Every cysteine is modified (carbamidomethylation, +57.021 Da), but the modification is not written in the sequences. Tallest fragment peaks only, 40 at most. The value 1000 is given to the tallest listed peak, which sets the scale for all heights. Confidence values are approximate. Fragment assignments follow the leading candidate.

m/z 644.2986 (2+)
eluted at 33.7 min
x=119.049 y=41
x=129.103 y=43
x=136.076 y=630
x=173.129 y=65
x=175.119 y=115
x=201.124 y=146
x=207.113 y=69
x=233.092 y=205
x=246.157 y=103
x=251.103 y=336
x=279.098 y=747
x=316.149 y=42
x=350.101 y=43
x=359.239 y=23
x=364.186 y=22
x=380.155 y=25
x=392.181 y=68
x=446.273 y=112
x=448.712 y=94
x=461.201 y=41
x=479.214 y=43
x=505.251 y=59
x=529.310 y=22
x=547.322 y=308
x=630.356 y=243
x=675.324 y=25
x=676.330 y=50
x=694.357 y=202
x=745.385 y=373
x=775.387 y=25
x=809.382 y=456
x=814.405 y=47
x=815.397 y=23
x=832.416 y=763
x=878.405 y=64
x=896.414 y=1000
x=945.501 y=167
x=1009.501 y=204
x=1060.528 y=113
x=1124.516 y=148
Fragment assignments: {"y1": 175.119, "y2": 246.157, "y3": 359.239, "y4": 446.273, "y5": 547.322, "y6": 694.357, "y7": 809.382, "y8": 896.414, "y8++": 448.712, "y9": 1009.501, "y9++": 505.251, "y10": 1124.516, "b2": 279.098, "b3": 392.181, "b4": 479.214, "y5-H2O": 529.310, "y6-CH4SO": 630.356, "y7-CH4SO": 745.385, "y8-CH4SO": 832.416, "y8-H2O": 878.405, "y9-CH4SO": 945.501, "y10-CH4SO": 1060.528, "b4-H2O": 461.201, "a2": 251.103, "a3": 364.186, "internal IS-CO": 173.129, "internal IS": 201.124, "internal DIS": 316.149, "internal SDM(ox)": 350.101, "Y immonium": 136.076}
Putative peptide: YDISDM(ox)TSIAR [99%]
Modified residues: oxidation on M6
Monoisotopic mass: 1286.5813 Da
Cleavages seen: 10 of 10
Order taken from the database: none

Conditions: The sample analysed here came from Homo sapiens. Digestion: trypsin. The technique used to fragment the peptides was HCD.